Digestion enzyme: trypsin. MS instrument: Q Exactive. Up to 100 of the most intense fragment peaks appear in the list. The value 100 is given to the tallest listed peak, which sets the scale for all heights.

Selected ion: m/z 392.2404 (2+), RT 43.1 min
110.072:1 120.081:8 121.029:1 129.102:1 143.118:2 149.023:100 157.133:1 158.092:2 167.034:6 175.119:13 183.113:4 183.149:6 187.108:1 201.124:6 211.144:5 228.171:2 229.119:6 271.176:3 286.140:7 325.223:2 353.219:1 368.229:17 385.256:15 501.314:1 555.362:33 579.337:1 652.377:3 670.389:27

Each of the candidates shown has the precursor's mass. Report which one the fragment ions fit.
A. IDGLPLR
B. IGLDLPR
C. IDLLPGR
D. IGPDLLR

A
Counting the matched b and y ions gives 6 for A, 3 for B, 4 for C and 2 for D.

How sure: 0.98
Marked peaks: y1 = 175.12, y3 = 385.26, y5 = 555.36, y6 = 670.39, b2 = 229.12, b3 = 286.14, y1-NH3 = 158.09, y2-NH3 = 271.18, y3-NH3 = 368.23, y6-H2O = 652.38, a2 = 201.12, int LP-CO = 183.15, int LP = 211.14